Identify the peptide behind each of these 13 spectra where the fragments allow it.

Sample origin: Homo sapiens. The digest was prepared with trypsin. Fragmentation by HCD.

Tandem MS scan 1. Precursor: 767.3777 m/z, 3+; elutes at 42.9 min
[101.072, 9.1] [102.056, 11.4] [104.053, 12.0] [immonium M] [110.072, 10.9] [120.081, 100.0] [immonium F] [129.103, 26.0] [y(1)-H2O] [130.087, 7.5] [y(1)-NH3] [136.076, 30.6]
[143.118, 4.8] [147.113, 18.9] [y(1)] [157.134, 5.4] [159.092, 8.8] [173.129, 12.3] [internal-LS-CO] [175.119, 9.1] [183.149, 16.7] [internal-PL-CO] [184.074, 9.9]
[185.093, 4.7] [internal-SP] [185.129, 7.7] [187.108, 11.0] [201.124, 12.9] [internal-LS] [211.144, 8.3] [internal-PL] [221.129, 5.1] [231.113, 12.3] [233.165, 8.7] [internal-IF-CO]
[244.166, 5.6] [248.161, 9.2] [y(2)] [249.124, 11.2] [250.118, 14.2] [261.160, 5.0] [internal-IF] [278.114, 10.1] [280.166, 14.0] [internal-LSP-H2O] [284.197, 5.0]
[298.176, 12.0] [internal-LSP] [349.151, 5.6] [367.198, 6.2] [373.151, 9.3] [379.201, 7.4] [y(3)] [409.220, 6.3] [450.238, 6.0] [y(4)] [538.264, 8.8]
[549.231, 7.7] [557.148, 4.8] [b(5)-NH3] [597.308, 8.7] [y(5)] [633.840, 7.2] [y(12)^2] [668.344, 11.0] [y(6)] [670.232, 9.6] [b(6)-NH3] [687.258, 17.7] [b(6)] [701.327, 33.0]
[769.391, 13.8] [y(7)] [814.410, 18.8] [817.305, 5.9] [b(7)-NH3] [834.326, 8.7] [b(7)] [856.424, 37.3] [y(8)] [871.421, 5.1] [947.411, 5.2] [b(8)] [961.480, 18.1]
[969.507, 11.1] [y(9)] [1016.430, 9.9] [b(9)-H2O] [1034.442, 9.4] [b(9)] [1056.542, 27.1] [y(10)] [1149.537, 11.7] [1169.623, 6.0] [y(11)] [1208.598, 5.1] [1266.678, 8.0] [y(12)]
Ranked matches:
- NDN(+0.98)DNIFLSPLSISTAFAMTK - 0.55
- N(+0.98)DNDNIFLSPLSISTAFAMTK - 0.20
- NDNDN(+0.98)IFLSPLSISTAFAMTK - 0.20
Protein: Antithrombin-III (SERPINC1, P01008)
Neutral mass: 2299.111 Da

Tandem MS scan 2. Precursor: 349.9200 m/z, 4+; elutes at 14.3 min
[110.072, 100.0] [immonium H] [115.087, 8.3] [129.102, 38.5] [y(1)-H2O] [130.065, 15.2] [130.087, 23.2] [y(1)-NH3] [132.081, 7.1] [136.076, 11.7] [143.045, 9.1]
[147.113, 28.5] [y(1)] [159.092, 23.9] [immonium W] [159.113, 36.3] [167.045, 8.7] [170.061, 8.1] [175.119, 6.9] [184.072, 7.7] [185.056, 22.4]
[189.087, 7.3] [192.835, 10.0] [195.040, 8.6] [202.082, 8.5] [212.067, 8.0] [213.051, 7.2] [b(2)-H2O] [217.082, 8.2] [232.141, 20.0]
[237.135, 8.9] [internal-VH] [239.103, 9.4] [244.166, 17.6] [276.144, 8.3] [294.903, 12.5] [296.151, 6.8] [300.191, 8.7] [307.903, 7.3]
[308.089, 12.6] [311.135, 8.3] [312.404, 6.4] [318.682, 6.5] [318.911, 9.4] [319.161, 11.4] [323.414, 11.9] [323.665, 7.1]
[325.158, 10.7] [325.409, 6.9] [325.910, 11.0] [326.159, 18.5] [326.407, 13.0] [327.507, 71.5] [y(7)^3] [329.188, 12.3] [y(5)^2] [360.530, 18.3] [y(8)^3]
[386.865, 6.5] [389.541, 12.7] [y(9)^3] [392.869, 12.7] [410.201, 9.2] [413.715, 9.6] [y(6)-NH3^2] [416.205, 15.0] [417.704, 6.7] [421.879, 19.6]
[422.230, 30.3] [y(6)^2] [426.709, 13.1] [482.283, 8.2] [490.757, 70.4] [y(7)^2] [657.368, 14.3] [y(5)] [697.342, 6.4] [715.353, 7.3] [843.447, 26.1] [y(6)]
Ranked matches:
- DN(+0.98)SVHWERPQK - 0.95
Precursor error: -1.6 ppm
Share of listed intensity explained: 49%
Protein: Alpha-2-macroglobulin (A2M, P01023)
Neutral mass: 1395.651 Da
Order taken from the database: D1-N2, E7-Q10

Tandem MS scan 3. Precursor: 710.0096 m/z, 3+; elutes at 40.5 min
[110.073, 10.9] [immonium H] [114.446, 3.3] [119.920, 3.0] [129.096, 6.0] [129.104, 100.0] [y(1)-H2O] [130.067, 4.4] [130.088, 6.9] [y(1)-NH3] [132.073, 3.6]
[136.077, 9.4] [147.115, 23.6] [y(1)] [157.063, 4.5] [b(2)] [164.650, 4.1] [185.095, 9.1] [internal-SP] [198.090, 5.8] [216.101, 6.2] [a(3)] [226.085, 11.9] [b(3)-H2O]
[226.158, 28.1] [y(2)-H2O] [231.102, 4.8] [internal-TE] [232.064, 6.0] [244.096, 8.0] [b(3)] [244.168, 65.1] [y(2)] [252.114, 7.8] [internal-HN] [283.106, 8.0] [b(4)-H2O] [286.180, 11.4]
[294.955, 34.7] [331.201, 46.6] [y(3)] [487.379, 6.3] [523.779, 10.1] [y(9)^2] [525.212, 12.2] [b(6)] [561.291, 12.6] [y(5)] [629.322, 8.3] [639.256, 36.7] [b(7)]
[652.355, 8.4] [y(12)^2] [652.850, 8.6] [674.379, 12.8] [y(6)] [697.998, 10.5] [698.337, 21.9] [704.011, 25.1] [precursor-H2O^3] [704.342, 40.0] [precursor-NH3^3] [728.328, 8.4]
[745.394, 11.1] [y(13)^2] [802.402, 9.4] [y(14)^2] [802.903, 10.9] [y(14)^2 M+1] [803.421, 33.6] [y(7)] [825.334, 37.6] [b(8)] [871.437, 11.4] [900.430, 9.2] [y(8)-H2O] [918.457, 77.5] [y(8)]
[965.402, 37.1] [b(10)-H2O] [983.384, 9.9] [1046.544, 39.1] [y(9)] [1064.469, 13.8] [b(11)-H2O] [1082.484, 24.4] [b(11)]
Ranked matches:
- (+42.01)-GGSGSHNWGTVKDELTESPK - 0.99
Precursor error: +9.4 ppm
Share of listed intensity explained: 82%
Protein: SERPINE1 mRNA-binding protein 1 (SERBP1, Q8NC51)
Neutral mass: 2127.007 Da
Order taken from the database: G1-G2, G4-H6, G9-V11, T16-E17

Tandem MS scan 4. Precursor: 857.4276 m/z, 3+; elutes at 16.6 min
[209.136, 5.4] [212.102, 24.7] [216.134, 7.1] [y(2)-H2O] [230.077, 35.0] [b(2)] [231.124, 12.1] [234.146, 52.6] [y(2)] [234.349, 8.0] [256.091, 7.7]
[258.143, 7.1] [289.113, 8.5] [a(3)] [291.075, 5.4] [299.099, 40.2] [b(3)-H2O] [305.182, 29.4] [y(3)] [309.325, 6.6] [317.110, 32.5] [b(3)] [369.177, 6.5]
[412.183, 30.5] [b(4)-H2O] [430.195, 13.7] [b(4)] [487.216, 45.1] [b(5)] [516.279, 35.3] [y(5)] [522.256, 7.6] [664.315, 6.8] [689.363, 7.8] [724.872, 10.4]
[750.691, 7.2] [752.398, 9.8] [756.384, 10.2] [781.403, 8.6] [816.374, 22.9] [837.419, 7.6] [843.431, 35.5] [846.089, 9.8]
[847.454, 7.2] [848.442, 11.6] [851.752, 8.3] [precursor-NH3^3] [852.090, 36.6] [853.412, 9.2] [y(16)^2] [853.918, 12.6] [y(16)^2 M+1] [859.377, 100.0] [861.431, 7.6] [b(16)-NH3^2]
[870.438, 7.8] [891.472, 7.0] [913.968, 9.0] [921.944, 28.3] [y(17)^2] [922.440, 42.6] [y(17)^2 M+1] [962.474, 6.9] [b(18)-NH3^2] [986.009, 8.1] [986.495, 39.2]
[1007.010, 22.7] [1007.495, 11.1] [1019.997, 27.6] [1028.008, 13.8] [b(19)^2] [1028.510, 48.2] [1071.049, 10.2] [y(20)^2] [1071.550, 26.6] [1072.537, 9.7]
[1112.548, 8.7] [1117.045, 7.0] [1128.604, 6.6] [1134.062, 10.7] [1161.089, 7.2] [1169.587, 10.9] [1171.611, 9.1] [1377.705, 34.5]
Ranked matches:
- (+43.01)-GESLGIKHEEAPGHRPTTNPNASK - 0.90
Precursor error: -0.9 ppm
Share of listed intensity explained: 40%
Protein: Cysteine and glycine-rich protein 1 (CSRP1, P21291)
Neutral mass: 2569.261 Da
Order taken from the database: G1-E2, I6-K7, E9-N19, P20-N21, S23-K24

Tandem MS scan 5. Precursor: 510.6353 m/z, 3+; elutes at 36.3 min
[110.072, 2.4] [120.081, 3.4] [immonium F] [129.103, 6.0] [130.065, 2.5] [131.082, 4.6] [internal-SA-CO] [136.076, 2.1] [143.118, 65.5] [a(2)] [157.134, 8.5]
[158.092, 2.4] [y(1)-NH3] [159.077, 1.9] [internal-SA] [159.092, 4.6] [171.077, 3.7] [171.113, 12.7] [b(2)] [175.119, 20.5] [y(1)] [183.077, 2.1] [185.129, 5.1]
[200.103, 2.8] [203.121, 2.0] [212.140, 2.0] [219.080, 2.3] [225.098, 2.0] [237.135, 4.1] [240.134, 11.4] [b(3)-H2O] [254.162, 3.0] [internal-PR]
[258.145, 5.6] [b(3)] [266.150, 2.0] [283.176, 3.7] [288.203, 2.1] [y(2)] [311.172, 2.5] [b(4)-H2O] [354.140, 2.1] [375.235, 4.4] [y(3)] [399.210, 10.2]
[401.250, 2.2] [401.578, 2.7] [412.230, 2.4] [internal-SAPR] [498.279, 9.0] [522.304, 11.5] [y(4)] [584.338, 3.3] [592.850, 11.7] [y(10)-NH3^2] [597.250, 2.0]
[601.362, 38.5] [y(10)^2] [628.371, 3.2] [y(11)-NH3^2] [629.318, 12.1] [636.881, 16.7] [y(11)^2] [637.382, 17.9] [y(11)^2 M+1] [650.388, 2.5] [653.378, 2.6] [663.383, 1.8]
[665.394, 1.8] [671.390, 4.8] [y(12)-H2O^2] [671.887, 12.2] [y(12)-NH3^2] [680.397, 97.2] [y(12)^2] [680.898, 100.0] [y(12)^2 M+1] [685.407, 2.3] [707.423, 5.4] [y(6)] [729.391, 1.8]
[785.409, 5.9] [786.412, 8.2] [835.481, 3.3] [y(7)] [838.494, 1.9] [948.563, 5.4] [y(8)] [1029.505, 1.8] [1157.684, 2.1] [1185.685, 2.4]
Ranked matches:
- GLSAPRIQGKFSLR - 0.99
Precursor error: +0.2 ppm
Share of listed intensity explained: 77%
Protein: Glutaryl-CoA dehydrogenase, mitochondrial (GCDH, Q92947)
Neutral mass: 1528.884 Da
Order taken from the database: G1-L2, P5-R6, G9-K10

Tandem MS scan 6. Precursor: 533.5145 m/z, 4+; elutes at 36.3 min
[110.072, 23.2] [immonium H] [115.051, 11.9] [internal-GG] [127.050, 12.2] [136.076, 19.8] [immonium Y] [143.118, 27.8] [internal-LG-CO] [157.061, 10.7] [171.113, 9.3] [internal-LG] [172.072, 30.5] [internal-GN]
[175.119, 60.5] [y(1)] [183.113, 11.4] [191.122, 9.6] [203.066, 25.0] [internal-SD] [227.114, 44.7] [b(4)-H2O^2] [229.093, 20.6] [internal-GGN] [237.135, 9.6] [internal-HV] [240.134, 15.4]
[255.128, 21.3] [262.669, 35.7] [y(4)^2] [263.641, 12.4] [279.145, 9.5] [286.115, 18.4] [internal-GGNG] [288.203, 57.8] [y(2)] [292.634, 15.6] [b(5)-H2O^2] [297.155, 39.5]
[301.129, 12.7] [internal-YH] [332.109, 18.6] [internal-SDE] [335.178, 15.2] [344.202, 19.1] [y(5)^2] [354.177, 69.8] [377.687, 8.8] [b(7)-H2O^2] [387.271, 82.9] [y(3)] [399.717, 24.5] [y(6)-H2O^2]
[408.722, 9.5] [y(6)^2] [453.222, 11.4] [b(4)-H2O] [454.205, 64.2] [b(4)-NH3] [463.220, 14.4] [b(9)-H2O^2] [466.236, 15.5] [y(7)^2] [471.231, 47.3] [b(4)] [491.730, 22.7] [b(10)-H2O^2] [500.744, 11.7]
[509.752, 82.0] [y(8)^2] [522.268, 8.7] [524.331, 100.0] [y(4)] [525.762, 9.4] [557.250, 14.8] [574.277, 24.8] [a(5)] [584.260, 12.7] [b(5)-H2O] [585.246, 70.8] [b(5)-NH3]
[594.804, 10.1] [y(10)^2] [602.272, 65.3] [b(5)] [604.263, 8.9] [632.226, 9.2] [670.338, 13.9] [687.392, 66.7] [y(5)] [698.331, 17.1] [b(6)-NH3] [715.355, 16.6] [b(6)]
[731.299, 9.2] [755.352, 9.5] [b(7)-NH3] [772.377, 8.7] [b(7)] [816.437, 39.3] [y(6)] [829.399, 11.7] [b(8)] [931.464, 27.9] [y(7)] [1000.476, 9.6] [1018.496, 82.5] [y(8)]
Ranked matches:
- QARDMLGGNGISDEYHVIR - 0.99
Precursor error: +0.6 ppm
Share of listed intensity explained: 81%
Protein: Glutaryl-CoA dehydrogenase, mitochondrial (GCDH, Q92947)
Neutral mass: 2130.029 Da
Order taken from the database: Q1-D4, G10-I11

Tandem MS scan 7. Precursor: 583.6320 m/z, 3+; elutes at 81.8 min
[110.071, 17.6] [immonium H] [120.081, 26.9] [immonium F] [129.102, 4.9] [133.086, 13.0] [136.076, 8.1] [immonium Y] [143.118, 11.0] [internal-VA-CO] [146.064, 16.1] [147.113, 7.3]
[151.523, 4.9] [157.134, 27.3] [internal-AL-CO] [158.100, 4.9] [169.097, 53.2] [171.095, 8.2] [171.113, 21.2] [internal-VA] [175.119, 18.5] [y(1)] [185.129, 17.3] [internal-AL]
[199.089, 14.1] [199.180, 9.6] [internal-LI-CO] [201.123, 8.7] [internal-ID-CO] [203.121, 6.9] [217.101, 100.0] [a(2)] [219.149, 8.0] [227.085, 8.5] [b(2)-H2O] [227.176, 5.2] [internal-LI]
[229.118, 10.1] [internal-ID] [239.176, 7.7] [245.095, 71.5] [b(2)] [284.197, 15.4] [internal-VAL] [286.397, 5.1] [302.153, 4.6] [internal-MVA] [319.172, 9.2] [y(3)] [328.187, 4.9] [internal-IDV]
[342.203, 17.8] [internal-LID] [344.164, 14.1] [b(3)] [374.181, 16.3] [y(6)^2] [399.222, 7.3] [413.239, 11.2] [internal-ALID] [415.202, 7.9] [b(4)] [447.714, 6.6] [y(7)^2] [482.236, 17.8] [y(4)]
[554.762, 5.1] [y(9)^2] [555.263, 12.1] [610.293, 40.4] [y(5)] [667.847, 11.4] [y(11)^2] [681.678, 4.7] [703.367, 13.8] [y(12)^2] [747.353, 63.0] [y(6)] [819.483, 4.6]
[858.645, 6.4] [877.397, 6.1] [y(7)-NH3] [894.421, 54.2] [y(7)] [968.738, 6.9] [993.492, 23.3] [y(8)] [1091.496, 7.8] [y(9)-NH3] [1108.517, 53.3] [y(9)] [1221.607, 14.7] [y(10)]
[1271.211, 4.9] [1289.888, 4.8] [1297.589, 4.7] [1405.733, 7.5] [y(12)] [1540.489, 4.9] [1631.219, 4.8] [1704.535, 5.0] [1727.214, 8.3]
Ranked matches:
- (+42.01)-AMVALIDVFHQYSGR - 0.99
Precursor error: +1.5 ppm
Share of listed intensity explained: 77%
Protein: Protein S100-B (S100B, P04271)
Neutral mass: 1747.874 Da
Order taken from the database: A1-M2, S13-G14

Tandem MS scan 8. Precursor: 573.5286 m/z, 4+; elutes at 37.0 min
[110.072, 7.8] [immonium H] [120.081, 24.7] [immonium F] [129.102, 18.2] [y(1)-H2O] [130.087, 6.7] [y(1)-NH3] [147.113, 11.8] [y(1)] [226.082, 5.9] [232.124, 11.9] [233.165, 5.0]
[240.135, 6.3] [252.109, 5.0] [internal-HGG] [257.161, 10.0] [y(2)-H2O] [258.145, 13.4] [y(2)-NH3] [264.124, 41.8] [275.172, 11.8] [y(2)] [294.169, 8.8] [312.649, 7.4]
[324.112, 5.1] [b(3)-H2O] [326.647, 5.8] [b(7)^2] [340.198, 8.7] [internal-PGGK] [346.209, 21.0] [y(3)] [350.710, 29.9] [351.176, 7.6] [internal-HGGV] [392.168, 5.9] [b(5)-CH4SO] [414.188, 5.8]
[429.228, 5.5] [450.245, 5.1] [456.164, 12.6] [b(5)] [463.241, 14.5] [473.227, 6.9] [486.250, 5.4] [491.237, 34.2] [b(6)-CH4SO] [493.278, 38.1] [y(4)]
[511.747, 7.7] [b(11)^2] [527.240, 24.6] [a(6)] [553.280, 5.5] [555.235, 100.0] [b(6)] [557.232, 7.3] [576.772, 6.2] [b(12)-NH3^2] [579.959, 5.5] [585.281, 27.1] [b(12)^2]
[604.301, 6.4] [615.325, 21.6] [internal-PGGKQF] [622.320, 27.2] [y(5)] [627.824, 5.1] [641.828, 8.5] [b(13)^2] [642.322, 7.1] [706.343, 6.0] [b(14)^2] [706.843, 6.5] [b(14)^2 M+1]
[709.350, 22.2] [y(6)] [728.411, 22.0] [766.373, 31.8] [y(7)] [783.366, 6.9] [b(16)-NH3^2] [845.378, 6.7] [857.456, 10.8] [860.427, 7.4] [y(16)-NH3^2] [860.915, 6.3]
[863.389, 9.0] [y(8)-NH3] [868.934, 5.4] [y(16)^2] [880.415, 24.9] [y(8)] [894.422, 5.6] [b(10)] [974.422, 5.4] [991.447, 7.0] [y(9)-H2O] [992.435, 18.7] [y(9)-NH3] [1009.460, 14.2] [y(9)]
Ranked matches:
- GM(+15.99)HGGVPGGKQFIENGSEFAQK - 0.99
Precursor error: +2.3 ppm
Share of listed intensity explained: 72%
Protein: Extracellular glycoprotein lacritin (LACRT, Q9GZZ8)
Neutral mass: 2290.085 Da
Order taken from the database: G1-G5, G8-K10

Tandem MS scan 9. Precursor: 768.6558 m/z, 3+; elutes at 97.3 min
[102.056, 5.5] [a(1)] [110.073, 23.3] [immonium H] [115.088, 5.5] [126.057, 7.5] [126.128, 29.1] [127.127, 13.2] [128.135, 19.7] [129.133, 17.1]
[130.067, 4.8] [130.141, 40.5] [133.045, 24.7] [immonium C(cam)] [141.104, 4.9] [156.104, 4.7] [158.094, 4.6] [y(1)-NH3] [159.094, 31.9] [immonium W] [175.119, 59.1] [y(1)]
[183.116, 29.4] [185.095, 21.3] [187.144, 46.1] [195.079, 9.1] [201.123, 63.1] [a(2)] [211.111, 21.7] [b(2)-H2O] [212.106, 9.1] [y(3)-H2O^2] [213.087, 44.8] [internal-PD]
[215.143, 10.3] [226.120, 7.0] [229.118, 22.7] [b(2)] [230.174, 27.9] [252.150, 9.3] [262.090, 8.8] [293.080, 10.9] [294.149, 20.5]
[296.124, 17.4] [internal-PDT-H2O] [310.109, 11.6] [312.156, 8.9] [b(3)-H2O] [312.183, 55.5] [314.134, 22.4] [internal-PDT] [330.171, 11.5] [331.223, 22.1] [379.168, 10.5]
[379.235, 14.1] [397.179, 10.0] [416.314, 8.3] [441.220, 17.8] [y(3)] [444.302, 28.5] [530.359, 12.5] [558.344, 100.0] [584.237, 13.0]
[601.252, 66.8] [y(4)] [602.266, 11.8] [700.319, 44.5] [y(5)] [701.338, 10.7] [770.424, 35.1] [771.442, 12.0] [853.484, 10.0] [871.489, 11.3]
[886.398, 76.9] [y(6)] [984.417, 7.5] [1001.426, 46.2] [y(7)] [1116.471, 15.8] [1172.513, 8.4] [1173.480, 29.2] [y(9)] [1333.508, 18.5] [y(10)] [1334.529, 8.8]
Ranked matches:
- EVTINPDTTC(+57.02)GN(+0.98)DWVC(+57.02)EHR - 0.99
Precursor error: -5.5 ppm
Share of listed intensity explained: 46%
Neutral mass: 2302.946 Da
Order taken from the database: E1-V2, T3-T9, G11-N12, E17-H18

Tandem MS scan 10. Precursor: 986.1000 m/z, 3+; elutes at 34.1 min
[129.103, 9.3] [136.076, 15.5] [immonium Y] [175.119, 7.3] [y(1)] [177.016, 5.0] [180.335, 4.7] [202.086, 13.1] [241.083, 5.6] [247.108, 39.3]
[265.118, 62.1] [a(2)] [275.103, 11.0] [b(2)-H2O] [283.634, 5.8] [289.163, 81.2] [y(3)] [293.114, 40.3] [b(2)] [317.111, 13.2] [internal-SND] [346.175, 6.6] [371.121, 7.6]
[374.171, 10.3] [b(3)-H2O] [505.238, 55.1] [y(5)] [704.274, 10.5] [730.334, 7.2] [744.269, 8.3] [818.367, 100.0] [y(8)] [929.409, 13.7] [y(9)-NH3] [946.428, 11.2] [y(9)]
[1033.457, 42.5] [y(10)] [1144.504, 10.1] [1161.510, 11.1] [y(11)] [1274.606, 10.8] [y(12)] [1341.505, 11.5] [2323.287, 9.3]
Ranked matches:
- EYVSNDAAQSDDEEKLQSQPTDTDGGR with an M+1 precursor - 0.90
Share of listed intensity explained: 76%
Protein: WD repeat-containing protein 44 (WDR44, Q5JSH3)
Neutral mass: 2955.278 Da (M+1 peak)
Order taken from the database: E1-Y2, V3-K15, P20-D22, T23-D24

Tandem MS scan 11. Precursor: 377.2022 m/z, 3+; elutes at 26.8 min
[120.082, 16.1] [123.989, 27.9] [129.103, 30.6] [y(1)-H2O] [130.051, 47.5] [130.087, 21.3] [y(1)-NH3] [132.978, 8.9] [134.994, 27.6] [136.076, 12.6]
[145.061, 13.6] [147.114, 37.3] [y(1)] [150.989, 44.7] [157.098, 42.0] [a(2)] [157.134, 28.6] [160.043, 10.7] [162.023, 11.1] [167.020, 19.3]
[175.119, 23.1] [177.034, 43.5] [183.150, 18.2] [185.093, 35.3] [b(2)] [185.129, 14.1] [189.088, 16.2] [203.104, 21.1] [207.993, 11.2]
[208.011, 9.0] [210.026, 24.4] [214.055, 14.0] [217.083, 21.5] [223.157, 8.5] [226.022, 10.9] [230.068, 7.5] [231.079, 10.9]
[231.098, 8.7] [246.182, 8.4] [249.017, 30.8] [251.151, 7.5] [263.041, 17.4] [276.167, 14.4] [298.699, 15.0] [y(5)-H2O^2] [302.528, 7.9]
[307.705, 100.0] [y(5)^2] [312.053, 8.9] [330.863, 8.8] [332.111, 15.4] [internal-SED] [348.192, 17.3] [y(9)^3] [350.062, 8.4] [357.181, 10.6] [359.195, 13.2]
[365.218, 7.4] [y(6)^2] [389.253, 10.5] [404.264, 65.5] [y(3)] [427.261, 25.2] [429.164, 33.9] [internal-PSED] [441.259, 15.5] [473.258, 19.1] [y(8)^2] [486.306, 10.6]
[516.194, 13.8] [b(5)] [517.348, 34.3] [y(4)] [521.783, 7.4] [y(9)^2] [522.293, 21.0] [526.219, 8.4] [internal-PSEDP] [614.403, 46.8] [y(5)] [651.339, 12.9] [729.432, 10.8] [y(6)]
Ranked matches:
- SPSEDPLTRK - 0.99
Precursor error: +6.4 ppm
Share of listed intensity explained: 42%
Protein: Melanoma-associated antigen B2 (MAGEB2, O15479)
Neutral mass: 1128.585 Da
Order taken from the database: S3-E4, T8-R9

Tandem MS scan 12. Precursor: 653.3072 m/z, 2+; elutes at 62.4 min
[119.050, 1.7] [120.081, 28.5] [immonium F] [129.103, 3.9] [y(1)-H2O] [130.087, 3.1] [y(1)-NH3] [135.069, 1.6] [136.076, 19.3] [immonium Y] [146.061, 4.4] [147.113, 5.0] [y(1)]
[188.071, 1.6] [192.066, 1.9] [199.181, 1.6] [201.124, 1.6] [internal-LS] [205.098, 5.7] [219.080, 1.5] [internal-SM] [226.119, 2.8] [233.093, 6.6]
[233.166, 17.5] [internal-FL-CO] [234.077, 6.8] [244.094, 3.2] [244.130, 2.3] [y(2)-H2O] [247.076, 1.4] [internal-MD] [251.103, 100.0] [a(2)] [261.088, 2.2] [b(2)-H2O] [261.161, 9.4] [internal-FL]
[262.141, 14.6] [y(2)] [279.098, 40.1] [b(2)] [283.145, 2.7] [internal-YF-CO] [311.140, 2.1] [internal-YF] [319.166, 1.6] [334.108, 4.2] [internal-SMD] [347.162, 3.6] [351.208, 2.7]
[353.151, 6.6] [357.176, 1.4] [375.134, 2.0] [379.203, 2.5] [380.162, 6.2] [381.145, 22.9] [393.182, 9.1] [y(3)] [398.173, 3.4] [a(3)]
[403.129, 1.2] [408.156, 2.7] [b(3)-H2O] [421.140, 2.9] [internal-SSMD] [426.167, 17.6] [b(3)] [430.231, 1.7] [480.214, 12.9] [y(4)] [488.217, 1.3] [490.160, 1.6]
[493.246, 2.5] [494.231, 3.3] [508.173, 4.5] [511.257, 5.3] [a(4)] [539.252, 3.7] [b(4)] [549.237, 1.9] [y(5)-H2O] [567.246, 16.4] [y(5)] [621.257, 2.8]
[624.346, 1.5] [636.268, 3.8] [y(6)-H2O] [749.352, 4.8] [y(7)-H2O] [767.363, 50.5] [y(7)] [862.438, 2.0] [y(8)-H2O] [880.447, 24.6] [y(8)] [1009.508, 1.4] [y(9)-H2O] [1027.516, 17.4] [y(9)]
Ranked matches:
- N(+0.98)YFLLSSSMDK - 0.99
Precursor error: +3.1 ppm
Share of listed intensity explained: 80%
Protein: WD repeat-containing protein 44 (WDR44, Q5JSH3)
Neutral mass: 1304.600 Da
Order taken from the database: N1-Y2, L5-S6

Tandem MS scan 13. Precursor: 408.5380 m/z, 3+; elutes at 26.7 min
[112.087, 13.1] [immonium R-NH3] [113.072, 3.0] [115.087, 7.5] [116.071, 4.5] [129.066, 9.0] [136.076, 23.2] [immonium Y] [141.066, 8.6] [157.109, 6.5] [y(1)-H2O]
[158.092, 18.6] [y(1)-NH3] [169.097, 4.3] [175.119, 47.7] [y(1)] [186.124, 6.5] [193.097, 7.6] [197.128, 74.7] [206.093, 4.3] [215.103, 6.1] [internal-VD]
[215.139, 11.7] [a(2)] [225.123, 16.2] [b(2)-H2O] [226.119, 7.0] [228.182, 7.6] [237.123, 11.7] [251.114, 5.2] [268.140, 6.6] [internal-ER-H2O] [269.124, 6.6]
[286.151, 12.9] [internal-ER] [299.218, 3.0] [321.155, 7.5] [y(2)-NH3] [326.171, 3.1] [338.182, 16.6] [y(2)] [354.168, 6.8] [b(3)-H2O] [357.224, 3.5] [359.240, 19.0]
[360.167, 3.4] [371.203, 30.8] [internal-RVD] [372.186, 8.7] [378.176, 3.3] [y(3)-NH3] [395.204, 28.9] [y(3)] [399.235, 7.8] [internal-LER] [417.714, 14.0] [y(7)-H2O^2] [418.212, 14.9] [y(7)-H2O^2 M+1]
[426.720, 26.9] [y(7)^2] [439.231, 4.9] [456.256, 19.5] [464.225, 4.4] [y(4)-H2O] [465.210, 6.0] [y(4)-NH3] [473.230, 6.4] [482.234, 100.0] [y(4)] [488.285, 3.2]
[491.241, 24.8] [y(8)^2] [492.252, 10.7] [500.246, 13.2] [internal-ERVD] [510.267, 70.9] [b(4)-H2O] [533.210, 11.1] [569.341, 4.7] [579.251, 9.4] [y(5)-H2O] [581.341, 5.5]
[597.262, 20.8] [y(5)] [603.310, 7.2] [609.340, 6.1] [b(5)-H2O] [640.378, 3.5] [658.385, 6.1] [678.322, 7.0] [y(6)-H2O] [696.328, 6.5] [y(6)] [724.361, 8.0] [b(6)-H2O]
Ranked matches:
- ELERVDSGYR - 0.99
Precursor error: -1.7 ppm
Share of listed intensity explained: 67%
Protein: Glutaryl-CoA dehydrogenase, mitochondrial (GCDH, Q92947)
Neutral mass: 1222.592 Da
Order taken from the database: E1-L2